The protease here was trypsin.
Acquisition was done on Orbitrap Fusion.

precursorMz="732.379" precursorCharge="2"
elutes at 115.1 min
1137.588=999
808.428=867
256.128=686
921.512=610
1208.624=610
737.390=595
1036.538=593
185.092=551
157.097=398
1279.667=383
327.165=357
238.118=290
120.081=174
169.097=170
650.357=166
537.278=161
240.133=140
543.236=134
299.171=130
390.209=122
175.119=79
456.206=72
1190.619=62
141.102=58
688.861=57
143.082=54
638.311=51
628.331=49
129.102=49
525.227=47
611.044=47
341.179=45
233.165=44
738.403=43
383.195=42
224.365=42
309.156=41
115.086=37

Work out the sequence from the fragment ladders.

Precursor m/z 732.379 at 2+ works out to 1462.743 Da neutral mass.

y series, C-terminal end first, starting from the mass of water plus a proton (19.018):
y1 175.119: +156.101 = R
y? 390.209: +215.090 = a gap that fits N + T, or Q + S (order open)
y? 537.278: +147.069 = F
y? 650.357: +113.079 = L/I
y? 737.390: +87.033 = S
y? 808.428: +71.038 = A
y? 921.512: +113.084 = L/I
y? 1036.538: +115.026 = D
y? 1137.588: +101.050 = T
y? 1208.624: +71.036 = A
y? 1279.667: +71.043 = A
Going from the last y ion to the whole peptide (MH+): 184.08 = a gap that fits P + S (order open)

b series, read from the N-terminus, starting from a proton (1.007):
b2 185.092: +184.085 = a gap that fits P + S (order open)
b3 256.128: +71.036 = A
b4 327.165: +71.037 = A
b6 543.236: +216.071 = a gap that fits D + T, or E + S (order open)

Reading, N- to C-terminus: [184.085]AATDLASLF[215.090]R (unresolved stretches are given as masses). L = Leu or Ile.

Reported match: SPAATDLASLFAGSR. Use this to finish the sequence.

184.085: SP, 184.085 by calculation
215.090: AGS, 215.091 by calculation
Peptide mass: 1462.742 Da (calculated).

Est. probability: 99%
What each peak is: 175.119 (y1) | 390.209 (y4) | 537.278 (y5) | 650.357 (y6) | 737.390 (y7) | 808.428 (y8) | 921.512 (y9) | 1036.538 (y10) | 1137.588 (y11) | 1208.624 (y12) | 1279.667 (y13) | 688.861 (y14++) | 185.092 (b2) | 256.128 (b3) | 327.165 (b4) | 543.236 (b6) | 1190.619 (y12-H2O) | 238.118 (b3-H2O) | 309.156 (b4-H2O) | 525.227 (b6-H2O) | 638.311 (b7-H2O) | 157.097 (a2) | 299.171 (a4) | 115.086 (internal AA-CO) | 141.102 (internal PA-CO) | 143.082 (internal AA) | 169.097 (internal PA) | 240.133 (internal PAA) | 341.179 (internal PAAT) | 456.206 (internal PAATD) | 120.081 (imm(F))